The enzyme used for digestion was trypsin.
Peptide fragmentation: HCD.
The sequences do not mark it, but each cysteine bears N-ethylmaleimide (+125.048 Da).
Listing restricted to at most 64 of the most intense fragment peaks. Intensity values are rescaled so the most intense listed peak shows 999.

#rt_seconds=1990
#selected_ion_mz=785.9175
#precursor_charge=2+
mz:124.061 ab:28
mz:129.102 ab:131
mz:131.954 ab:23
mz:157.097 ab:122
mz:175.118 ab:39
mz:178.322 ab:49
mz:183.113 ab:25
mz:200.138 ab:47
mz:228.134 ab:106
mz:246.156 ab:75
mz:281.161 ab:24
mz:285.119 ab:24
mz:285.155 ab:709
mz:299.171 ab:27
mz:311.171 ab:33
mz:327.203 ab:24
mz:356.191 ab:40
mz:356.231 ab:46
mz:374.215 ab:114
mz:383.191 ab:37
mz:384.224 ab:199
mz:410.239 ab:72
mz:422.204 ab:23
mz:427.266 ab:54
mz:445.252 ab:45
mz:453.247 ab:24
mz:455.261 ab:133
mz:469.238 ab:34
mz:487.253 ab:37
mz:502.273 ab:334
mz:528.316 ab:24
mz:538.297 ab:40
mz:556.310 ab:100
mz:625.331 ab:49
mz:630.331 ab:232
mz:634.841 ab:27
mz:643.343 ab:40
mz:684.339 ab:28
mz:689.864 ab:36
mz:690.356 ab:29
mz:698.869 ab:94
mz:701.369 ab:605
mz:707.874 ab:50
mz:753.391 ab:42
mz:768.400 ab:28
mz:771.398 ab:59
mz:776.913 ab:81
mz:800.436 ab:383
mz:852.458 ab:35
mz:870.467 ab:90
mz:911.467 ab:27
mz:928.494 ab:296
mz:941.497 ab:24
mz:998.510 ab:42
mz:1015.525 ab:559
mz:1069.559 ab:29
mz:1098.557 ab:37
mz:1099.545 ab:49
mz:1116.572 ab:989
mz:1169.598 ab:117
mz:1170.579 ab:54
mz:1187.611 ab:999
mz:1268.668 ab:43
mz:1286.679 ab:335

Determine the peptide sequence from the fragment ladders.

With m/z 785.9175 and charge 2+, the precursor has a neutral mass of 1569.820 Da.

The y ions, taken from the C-terminus, build up from water plus a proton (19.018):
y1 175.118: +156.100 = R
y2 246.156: +71.038 = A
y3 374.215: +128.059 = Q
y4 445.252: +71.037 = A
y5 502.273: +57.021 = G
y6 630.331: +128.058 = Q
y7 701.369: +71.038 = A
y8 800.436: +99.067 = V
y9 928.494: +128.058 = Q
y10 1015.525: +87.031 = S
y11 1116.572: +101.047 = T
y12 1187.611: +71.039 = A
y13 1286.679: +99.068 = V
End of the y ladder to MH+: 284.15 = a gap, perhaps Q + R

Reading the b ions from the N-terminus, with a proton (1.007) as the start:
b(n) 157.097: +156.090 = a gap, perhaps R, or G + V
b(n) 285.155: +128.058 = Q
b(n) 384.224: +99.069 = V
b(n) 455.261: +71.037 = A
b(n) 556.310: +101.049 = T
b(n) 643.343: +87.033 = S
b(n) 771.398: +128.055 = Q
b(n) 870.467: +99.069 = V
b(n) 941.497: +71.030 = A
b(n) 1069.559: +128.062 = Q

The steps fix <gap 156.090>QVATSQVAQGAQAR, where a mass stands for residues that they leave open.

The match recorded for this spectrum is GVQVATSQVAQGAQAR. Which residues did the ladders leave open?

- GV: calculated 156.090, observed 156.090
Calculated mass 1569.822 Da; observed 1569.820 Da.

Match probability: 0.99
Peaks accounted for: 129.102 a2; 157.097 b2; 175.118 y1; 200.138 int VQ-CO; 228.134 int VQ; 246.156 y2; 285.155 b3; 299.171 int QVA; 327.203 int VQV; 356.191 int VAQG; 356.231 a4; 374.215 y3; 384.224 b4; 427.266 a5; 445.252 y4; 455.261 b5; 502.273 y5; 528.316 a6; 538.297 b6-H2O; 556.310 b6; 625.331 b7-H2O; 630.331 y6; 634.841 y13-H2O^2+; 643.343 b7; 684.339 y7-NH3; 698.869 y14-H2O^2+; 701.369 y7; 707.874 y14^2+; 753.391 b8-H2O; 771.398 b8; 776.913 precursor-H2O^2+; 800.436 y8; 852.458 b9-H2O; 870.467 b9; 911.467 y9-NH3; 928.494 y9; 941.497 b10; 1015.525 y10; 1069.559 b11; 1098.557 y11-H2O; 1099.545 y11-NH3; 1116.572 y11; 1169.598 y12-H2O; 1170.579 y12-NH3; 1187.611 y12; 1268.668 y13-H2O; 1286.679 y13